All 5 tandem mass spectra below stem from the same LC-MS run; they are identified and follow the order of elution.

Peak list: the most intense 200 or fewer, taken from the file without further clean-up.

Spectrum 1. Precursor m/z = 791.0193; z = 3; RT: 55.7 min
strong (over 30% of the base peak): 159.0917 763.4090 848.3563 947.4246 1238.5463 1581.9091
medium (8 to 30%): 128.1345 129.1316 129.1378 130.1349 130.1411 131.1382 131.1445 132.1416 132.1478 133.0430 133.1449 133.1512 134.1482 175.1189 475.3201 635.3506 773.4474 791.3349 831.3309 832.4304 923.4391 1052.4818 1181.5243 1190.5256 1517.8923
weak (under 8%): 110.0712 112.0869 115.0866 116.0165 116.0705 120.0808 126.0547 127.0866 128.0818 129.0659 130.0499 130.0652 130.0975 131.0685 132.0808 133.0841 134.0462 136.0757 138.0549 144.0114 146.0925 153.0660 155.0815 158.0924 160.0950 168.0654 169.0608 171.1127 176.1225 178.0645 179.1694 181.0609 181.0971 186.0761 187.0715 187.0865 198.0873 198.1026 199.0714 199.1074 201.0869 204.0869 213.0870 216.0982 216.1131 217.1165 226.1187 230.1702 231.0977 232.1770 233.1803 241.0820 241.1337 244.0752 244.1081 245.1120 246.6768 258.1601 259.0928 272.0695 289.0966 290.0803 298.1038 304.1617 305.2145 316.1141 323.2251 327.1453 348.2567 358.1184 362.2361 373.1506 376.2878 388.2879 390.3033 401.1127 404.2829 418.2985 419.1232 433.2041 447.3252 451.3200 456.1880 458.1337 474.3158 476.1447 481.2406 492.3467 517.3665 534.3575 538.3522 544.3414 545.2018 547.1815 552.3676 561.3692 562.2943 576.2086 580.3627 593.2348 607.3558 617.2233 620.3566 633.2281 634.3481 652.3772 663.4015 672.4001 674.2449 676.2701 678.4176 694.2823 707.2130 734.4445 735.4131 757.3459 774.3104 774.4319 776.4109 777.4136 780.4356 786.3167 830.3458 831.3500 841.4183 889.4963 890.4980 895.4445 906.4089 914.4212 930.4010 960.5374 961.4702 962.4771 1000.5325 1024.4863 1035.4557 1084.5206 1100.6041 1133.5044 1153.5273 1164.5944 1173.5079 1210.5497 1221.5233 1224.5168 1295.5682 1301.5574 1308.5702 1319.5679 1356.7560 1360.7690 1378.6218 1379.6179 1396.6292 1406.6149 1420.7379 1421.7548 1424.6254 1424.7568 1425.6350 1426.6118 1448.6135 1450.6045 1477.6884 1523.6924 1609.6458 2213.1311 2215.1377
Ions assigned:
175.1189,y1
304.1617,y2
433.2041,y3
593.2348,y4
694.2823,y5
848.3563,y7
947.4246,y8
1133.5044,y9
1190.5256,y10
1319.5679,y11
1448.6135,y12
362.2361,b1
475.3201,b2
635.3506,b3
763.4090,b4
923.4391,b5
1052.4818,b6
1181.5243,b7
1238.5463,b8
1424.6254,b9
1523.6924,b10
158.0924,y1-17
576.2086,y4-17
676.2701,y5-18
774.3104,y6-17
830.3458,y7-18
831.3309,y7-17
930.4010,y8-17
1173.5079,y10-17
1301.5574,y11-18
906.4089,b5-17
1035.4557,b6-17
1221.5233,b8-17
1406.6149,b9-18
447.3252,a2
607.3558,a3
735.4131,a4
895.4445,a5
1024.4863,a6
1153.5273,a7
1210.5497,a8
1396.6292,a9
127.0866,GP-28 internal
155.0815,GP internal
169.0608,EG-18 internal
171.1127,PT-28 internal
181.0971,PT-18 internal
187.0715,EG internal
199.1074,PT internal
216.1131,GW-28 internal
231.0977,EE-28 internal
241.0820,EE-18 internal
244.1081,GW internal
259.0928,EE internal
272.0695,C[+57.0215]E-18 internal
289.0966,C[+57.0215]Q internal
290.0803,C[+57.0215]E internal
298.1038,EEG-18 internal
316.1141,EEG internal
373.1506,EGW internal
401.1127,C[+57.0215]EE-18 internal
419.1232,C[+57.0215]EE internal
476.1447,C[+57.0215]EEG internal
547.1815,QC[+57.0215]EE internal
617.2233,PTC[+57.0215]EE internal
112.0869,imm(R-17)
133.0430,imm(C(cam))
159.0917,imm(W)
305.2145,cleaved tag
128.1345,tag reporter
129.1316,tag reporter
129.1378,tag reporter
130.1349,tag reporter
130.1411,tag reporter
131.1382,tag reporter
131.1445,tag reporter
132.1416,tag reporter
132.1478,tag reporter
133.1449,tag reporter
133.1512,tag reporter
134.1482,tag reporter
160.0950,imm(W) isotope
176.1225,y1 isotope
217.1165,GW-28 internal isotope
245.1120,GW internal isotope
831.3500,y7-18 isotope
1425.6350,b9 isotope
Shortlist:
1. [+304.2071]-GIC[+57.0215]QC[+57.0215]EEGWVGPTC[+57.0215]EER: 99%

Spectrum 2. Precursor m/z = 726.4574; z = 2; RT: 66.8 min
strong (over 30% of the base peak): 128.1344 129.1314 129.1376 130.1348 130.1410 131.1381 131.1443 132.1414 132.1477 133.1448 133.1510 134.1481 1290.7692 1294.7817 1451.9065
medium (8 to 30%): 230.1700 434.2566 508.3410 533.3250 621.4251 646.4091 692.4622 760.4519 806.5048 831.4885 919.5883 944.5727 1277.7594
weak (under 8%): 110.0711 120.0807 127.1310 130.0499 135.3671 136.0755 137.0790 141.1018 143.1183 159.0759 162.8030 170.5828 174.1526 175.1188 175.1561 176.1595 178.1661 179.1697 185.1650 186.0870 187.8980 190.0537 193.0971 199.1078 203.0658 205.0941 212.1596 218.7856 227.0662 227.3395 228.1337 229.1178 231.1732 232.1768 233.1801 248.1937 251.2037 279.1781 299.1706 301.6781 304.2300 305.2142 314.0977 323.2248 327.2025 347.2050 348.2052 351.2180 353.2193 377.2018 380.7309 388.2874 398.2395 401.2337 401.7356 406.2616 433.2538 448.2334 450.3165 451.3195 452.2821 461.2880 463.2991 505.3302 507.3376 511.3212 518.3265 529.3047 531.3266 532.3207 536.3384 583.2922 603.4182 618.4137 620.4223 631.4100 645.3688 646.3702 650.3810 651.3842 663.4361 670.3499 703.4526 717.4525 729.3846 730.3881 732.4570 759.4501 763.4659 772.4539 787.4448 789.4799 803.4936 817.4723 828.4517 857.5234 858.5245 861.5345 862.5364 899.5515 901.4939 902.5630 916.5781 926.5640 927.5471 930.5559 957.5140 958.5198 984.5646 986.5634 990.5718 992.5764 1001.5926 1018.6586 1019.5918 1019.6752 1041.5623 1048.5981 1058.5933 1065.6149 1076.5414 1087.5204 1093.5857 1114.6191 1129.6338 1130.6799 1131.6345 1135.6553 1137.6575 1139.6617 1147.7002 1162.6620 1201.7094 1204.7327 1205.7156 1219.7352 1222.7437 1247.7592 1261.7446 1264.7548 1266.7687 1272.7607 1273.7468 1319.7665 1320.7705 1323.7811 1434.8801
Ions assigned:
451.3195,y1
508.3410,y2
621.4251,y3
692.4622,y4
806.5048,y5
919.5883,y6
1018.6586,y7
434.2566,b1
533.3250,b2
646.4091,b3
760.4519,b4
831.4885,b5
944.5727,b6
1001.5926,b7
603.4182,y3-18
789.4799,y5-17
902.5630,y6-17
926.5640,b6-18
927.5471,b6-17
984.5646,b7-17
406.2616,a1
505.3302,a2
618.4137,a3
732.4570,a4
803.4936,a5
916.5781,a6
717.4525,prec-18^2
1451.9065,prec
186.0870,NA internal
228.1337,LN internal
299.1706,LNA internal
327.2025,VLN internal
398.2395,VLNA internal
305.2142,cleaved tag
127.1310,tag reporter
128.1344,tag reporter
129.1314,tag reporter
129.1376,tag reporter
130.1348,tag reporter
130.1410,tag reporter
131.1381,tag reporter
131.1443,tag reporter
132.1414,tag reporter
132.1477,tag reporter
133.1448,tag reporter
133.1510,tag reporter
134.1481,tag reporter
Shortlist:
1. [+304.2071]-EVLNALGK[+304.2071]: 99%

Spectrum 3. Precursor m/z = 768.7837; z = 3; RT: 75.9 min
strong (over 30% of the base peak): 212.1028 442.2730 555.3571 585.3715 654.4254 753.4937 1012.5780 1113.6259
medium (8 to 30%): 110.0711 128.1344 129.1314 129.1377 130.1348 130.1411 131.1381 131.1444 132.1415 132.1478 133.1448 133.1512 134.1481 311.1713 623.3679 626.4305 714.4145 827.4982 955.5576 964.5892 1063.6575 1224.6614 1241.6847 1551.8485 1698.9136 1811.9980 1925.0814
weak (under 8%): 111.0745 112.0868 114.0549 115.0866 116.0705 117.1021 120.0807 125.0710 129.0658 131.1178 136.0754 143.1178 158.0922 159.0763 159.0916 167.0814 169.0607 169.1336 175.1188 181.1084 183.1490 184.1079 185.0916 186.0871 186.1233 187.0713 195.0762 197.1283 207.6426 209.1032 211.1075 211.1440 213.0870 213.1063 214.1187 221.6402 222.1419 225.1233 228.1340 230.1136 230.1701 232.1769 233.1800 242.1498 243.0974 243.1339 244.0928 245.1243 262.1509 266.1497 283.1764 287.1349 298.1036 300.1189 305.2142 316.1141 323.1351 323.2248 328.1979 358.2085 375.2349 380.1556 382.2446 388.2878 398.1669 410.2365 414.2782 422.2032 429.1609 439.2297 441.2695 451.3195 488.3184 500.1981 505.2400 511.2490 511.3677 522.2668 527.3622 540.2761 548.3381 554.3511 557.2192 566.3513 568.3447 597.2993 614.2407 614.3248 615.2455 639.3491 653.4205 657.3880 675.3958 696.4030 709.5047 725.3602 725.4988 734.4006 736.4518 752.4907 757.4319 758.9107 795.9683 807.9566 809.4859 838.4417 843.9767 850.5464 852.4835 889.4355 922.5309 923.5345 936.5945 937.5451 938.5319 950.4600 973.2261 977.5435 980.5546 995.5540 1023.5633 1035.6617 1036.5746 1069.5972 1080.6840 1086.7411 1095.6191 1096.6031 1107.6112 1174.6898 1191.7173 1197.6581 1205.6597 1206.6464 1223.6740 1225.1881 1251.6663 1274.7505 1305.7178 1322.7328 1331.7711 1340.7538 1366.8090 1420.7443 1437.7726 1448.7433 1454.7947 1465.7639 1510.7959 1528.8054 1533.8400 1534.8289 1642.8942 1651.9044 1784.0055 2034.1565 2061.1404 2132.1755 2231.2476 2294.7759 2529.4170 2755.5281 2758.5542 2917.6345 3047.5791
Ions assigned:
175.1188,y1
262.1509,y2
375.2349,y3
488.3184,y4
585.3715,y5
714.4145,y6
827.4982,y7
955.5576,y8
1012.5780,y9
1113.6259,y10
1241.6847,y11
1340.7538,y12
1454.7947,y13
1551.8485,y14
442.2730,b1
221.6402,b1^2
555.3571,b2
654.4254,b3
753.4937,b4
850.5464,b5
964.5892,b6
1063.6575,b7
1191.7173,b8
675.3958,b10^2
795.9683,b12^2
158.0922,y1-17
245.1243,y2-17
358.2085,y3-17
568.3447,y5-17
696.4030,y6-18
809.4859,y7-18
937.5451,y8-18
938.5319,y8-17
995.5540,y9-17
1095.6191,y10-18
1096.6031,y10-17
1223.6740,y11-18
1224.6614,y11-17
1322.7328,y12-18
1437.7726,y13-17
1533.8400,y14-18
1534.8289,y14-17
1174.6898,b8-17
1274.7505,b9-18
1331.7711,b10-18
414.2782,a1
527.3622,a2
626.4305,a3
725.4988,a4
936.5945,a6
1035.6617,a7
159.0763,TG internal
169.1336,VP-28 internal
183.1490,PL-28 internal
184.1079,PN-28 internal
186.0871,GQ internal
186.1233,NV-28 internal
197.1283,VP internal
211.1440,PL internal
212.1028,PN internal
214.1187,NV internal
225.1233,LE-18 internal
228.1340,VQ internal
230.1136,QT internal
242.1498,QL internal
243.1339,LE internal
287.1349,QTG internal
311.1713,VPN internal
410.2365,VVPN internal
439.2297,PNVQ internal
540.2761,PNVQT internal
597.2993,PNVQTG internal
110.0711,imm(H)
112.0868,imm(R-17)
305.2142,cleaved tag
128.1344,tag reporter
129.1314,tag reporter
129.1377,tag reporter
130.1348,tag reporter
130.1411,tag reporter
131.1381,tag reporter
131.1444,tag reporter
132.1415,tag reporter
132.1478,tag reporter
133.1448,tag reporter
133.1512,tag reporter
134.1481,tag reporter
111.0745,imm(H) isotope
213.1063,PN internal isotope
222.1419,b1^2 isotope
Shortlist:
1. [+304.2071]-HLVVPNVQTGQLEPLLSR: 99%

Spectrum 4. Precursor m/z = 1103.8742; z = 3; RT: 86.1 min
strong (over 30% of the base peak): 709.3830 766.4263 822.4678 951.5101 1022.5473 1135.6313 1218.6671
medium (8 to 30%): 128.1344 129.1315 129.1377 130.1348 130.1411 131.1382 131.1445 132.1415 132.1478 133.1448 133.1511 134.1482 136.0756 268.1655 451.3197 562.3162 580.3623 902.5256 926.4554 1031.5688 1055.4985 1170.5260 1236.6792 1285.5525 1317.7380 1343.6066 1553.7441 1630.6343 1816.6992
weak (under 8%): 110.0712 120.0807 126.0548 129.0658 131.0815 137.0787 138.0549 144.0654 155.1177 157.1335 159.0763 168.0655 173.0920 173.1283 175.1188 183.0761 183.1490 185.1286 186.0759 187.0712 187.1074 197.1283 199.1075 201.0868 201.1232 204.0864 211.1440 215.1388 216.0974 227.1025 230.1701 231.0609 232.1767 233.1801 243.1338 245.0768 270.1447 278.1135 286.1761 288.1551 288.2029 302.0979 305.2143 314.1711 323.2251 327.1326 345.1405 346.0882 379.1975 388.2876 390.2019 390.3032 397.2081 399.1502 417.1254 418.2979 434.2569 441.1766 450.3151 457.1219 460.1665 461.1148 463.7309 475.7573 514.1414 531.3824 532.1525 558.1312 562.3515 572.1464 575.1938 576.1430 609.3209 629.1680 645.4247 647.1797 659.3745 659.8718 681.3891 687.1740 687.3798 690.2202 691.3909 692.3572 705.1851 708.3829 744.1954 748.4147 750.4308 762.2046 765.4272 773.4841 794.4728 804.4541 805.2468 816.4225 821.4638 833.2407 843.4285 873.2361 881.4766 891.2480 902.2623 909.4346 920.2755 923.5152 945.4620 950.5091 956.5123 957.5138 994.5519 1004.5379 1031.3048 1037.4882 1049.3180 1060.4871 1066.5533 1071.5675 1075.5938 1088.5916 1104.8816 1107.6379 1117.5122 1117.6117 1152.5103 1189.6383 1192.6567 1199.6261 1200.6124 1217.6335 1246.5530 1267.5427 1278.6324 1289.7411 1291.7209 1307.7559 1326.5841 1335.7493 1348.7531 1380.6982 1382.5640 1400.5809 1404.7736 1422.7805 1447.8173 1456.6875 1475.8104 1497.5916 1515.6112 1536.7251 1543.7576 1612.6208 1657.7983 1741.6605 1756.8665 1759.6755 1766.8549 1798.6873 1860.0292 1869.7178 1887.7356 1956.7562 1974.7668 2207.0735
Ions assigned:
175.1188,y1
288.2029,y2
687.3798,y6
816.4225,y7
945.4620,y8
1060.4871,y9
1117.5122,y10
1246.5530,y11
1343.6066,y12
1456.6875,y13
1553.7441,y14
1766.8549,y16
418.2979,b1
531.3824,b2
645.4247,b3
773.4841,b4
902.5256,b5
1031.5688,b6
1088.5916,b7
1217.6335,b8
1380.6982,b9
1543.7576,b10
1657.7983,b11
1756.8665,b12
1326.5841,y12-17
1536.7251,y14-17
1071.5675,b7-17
1199.6261,b8-18
1200.6124,b8-17
390.3032,a1
1189.6383,a8
136.0756,imm(Y)
305.2143,cleaved tag
128.1344,tag reporter
129.1315,tag reporter
129.1377,tag reporter
130.1348,tag reporter
130.1411,tag reporter
131.1382,tag reporter
131.1445,tag reporter
132.1415,tag reporter
132.1478,tag reporter
133.1448,tag reporter
133.1511,tag reporter
134.1482,tag reporter
137.0787,imm(Y) isotope
Shortlist:
1. [+304.2071]-LLNQEEGEYYNVPIPEGDEEGNVELR: 90%

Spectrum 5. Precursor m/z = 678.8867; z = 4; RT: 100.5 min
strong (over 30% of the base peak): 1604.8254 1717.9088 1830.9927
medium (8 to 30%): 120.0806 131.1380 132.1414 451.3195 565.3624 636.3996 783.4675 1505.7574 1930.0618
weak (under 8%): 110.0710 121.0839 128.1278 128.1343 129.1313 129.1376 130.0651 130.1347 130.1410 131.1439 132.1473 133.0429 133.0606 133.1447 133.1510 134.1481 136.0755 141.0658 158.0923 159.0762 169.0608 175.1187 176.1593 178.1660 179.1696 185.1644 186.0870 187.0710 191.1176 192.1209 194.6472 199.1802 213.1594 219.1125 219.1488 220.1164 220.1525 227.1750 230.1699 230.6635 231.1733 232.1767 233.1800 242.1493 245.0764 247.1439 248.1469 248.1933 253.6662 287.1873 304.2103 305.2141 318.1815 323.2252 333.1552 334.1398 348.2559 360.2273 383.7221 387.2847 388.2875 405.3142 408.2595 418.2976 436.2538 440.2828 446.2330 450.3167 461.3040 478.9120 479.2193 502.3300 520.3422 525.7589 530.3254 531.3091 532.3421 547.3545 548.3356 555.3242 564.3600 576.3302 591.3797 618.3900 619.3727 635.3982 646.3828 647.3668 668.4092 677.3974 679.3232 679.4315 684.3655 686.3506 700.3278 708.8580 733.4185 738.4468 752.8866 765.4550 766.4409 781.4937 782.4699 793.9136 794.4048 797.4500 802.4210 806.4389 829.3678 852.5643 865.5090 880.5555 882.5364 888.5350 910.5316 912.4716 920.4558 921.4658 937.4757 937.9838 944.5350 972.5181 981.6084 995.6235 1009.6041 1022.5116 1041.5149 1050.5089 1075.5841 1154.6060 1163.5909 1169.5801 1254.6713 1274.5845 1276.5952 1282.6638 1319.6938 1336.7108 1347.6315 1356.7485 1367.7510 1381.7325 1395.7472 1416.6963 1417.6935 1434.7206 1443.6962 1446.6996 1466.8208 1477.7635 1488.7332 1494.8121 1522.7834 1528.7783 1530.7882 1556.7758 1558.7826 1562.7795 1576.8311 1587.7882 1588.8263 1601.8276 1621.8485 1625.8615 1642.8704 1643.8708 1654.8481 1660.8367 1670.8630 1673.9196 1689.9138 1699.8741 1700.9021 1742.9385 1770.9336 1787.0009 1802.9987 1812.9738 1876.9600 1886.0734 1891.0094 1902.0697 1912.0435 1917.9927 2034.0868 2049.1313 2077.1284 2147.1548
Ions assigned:
451.3195,y1
565.3624,y2
636.3996,y3
783.4675,y4
882.5364,y5
995.6235,y6
436.2538,b1
806.4389,b4
921.4658,b5
1050.5089,b6
1163.5909,b7
1319.6938,b8
1434.7206,b9
1505.7574,b10
1604.8254,b11
1717.9088,b12
1830.9927,b13
1930.0618,b14
2077.1284,b15
547.3545,y2-18
548.3356,y2-17
618.3900,y3-18
619.3727,y3-17
765.4550,y4-18
766.4409,y4-17
383.7221,y4-17^2
865.5090,y5-17
2147.1548,y16-17
1417.6935,b9-17
708.8580,b9-18^2
1488.7332,b10-17
1587.7882,b11-17
793.9136,b11-18^2
794.4048,b11-17^2
1812.9738,b13-18
1912.0435,b14-18
408.2595,a1
1022.5116,a6
1477.7635,a10
1576.8311,a11
1689.9138,a12
1802.9987,a13
1902.0697,a14
2049.1313,a15
158.0923,AN-28 internal
159.0762,DA-28 internal
185.1644,VL-28 internal
186.0870,AN internal
187.0710,DA internal
191.1176,FA-28 internal
199.1802,LL-28 internal
213.1594,VL internal
219.1125,FA internal
219.1488,VF-28 internal
227.1750,LL internal
242.1493,LQ internal
245.0764,ED internal
247.1439,VF internal
318.1815,VFA internal
333.1552,FAN internal
360.2273,LVF internal
120.0806,imm(F)
305.2141,cleaved tag
128.1278,tag reporter
128.1343,tag reporter
129.1313,tag reporter
129.1376,tag reporter
130.1347,tag reporter
130.1410,tag reporter
131.1380,tag reporter
131.1439,tag reporter
132.1414,tag reporter
132.1473,tag reporter
133.1447,tag reporter
133.1510,tag reporter
134.1481,tag reporter
121.0839,imm(F) isotope
192.1209,FA-28 internal isotope
220.1164,FA internal isotope
220.1525,VF-28 internal isotope
248.1469,VF internal isotope
Shortlist:
1. [+304.2071]-MLQEDELRDAVLLVFANK[+304.2071]: 99%

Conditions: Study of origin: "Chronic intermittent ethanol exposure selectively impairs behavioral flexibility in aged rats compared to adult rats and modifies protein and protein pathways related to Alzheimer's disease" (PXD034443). The sample material stems from Rattus norvegicus. Digestion: trypsin. Source instrument: Q Exactive HF.